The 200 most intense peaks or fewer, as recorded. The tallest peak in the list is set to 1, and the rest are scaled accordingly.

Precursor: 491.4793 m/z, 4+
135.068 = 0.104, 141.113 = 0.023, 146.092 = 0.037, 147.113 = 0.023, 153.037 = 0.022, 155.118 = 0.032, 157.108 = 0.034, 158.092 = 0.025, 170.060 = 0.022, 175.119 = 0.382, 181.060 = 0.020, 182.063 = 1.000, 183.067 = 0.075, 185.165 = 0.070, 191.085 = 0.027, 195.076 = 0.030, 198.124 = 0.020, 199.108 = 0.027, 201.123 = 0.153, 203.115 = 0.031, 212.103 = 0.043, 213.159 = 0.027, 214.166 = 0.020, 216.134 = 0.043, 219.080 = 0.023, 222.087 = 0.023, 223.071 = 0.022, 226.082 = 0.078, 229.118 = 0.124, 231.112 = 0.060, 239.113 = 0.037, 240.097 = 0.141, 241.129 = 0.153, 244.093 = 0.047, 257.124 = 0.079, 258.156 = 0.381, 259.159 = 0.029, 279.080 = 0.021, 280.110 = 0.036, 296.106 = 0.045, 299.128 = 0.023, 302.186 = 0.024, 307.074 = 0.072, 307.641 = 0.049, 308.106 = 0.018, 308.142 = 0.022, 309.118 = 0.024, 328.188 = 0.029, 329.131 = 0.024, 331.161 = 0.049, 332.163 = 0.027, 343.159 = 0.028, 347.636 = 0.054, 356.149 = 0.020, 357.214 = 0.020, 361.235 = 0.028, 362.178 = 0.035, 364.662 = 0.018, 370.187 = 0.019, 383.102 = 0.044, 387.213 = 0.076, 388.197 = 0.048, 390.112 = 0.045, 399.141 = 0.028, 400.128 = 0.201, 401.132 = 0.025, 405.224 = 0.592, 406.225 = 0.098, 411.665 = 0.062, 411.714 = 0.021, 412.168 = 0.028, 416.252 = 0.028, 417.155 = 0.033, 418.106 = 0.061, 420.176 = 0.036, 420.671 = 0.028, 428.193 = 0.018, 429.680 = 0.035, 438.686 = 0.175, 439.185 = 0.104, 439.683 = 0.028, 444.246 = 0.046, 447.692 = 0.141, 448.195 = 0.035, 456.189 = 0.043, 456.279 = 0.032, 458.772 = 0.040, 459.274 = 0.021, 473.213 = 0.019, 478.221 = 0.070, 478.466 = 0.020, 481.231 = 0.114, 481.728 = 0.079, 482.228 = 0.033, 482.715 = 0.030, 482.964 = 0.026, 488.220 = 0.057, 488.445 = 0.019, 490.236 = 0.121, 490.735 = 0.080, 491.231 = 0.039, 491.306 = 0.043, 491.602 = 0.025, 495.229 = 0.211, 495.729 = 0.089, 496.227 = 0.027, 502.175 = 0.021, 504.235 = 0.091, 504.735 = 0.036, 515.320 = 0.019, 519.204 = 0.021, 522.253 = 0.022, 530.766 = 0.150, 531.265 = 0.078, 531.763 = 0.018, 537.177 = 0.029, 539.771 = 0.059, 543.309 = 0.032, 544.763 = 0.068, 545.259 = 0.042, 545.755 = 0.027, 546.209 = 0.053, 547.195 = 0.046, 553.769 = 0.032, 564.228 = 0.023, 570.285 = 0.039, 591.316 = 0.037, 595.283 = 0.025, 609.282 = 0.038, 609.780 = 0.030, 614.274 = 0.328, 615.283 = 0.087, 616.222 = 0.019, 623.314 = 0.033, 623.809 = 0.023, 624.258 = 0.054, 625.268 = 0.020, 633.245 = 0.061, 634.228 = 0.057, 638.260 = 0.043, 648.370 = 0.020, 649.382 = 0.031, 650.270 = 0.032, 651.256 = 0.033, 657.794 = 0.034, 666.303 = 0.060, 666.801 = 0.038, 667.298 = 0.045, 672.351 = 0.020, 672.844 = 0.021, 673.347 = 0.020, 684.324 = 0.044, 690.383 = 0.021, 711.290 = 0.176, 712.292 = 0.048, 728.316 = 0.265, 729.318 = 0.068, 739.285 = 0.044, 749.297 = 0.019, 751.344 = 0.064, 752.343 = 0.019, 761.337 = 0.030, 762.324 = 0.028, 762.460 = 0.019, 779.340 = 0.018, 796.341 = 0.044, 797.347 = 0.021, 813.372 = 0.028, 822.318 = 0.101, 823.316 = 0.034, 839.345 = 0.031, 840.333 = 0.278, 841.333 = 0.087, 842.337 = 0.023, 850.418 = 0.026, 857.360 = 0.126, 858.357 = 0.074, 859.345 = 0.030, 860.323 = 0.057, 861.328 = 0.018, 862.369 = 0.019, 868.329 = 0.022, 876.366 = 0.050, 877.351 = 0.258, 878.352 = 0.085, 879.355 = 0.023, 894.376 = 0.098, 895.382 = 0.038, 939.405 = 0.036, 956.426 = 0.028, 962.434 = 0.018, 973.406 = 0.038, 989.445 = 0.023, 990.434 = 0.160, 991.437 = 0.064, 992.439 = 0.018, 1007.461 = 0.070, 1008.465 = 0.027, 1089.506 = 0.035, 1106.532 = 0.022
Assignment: no reliable match
Measured neutral mass: 1961.888 Da

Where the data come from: The material is from Homo sapiens. Sample conditions: strain: HEK293T; material: cells; genotype: FLAG-KAP1 overexpression. Cleaved with trypsin. Spectra were recorded on Q Exactive using HCD fragmentation.